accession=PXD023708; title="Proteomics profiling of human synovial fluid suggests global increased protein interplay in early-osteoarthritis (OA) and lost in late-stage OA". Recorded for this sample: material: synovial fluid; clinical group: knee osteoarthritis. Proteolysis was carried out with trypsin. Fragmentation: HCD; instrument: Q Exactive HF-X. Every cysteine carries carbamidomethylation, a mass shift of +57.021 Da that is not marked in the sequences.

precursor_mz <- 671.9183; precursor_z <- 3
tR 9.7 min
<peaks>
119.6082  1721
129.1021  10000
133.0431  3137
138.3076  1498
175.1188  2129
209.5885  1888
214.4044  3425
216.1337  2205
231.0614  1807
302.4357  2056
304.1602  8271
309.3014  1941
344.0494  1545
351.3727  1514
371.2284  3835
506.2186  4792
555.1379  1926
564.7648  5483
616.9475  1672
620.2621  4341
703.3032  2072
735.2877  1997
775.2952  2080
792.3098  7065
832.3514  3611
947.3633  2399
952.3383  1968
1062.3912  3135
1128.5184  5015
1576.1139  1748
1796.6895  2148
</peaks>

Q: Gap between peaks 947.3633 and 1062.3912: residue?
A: Delta = 115.0279; match: aspartate (D) (residue mass 115.0269).

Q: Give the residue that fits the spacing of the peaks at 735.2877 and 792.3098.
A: Observed 57.0221, residue mass 57.0215, matched to glycine (G).

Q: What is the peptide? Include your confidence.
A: KLECN(deam)GEN(deam)DCGDNSDER
P(correct): 95%

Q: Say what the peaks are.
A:
304.1602,y2
792.3098,y7
506.2186,y4
620.2621,y5
371.2284,b3
832.3514,b7
133.0431,imm. C(cam)
1062.3912,b9
947.3633,b8
175.1188,y1
703.3032,b6
735.2877,y6
952.3383,y8
231.0614,internal N(deam)D